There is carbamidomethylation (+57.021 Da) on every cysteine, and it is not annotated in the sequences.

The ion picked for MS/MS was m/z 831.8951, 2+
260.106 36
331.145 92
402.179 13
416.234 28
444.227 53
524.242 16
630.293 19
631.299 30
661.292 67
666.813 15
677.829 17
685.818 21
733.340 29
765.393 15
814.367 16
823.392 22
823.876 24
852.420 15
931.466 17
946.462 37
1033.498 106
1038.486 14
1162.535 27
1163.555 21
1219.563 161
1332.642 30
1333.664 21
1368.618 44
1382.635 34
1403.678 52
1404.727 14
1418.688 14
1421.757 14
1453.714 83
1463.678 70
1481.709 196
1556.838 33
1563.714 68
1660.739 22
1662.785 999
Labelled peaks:
ion	m/z
y5	524.242
y6 +H	661.292
y8 +K(hib)A	946.462
y9 +S	1033.498
y10 +E	1162.535
y11 +G	1219.563
y12 +L	1332.642
y13 +A	1403.678
y14 +C	1563.714
b2 +VC	260.106
b3 +A	331.145
b4 +L	444.227
b6 +GE	630.293
b8 +SK(hib)	931.466
b13	1368.618
b14 +I	1481.709
b14-H2O	1463.678
a4	416.234
a14	1453.714
precursor	1662.785
internal-CALG	402.179
Interpretation: VCALGESK(hib)AHDGGIY [0.90]
Theoretical neutral mass: 1661.7719 Da
Precursor mass error: +2.2 ppm
Share of listed intensity explained: 85%
Neutral mass: 1661.776 Da
Cleavage: one end was not made by the enzyme

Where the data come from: Sampled organism(s): Mus musculus. Recorded for this sample: material: kidney. Proteolysis was carried out with trypsin. The data come from timsTOF Pro. Fragment m/z values are singly charged equivalents where a charge could be assigned, and as recorded otherwise.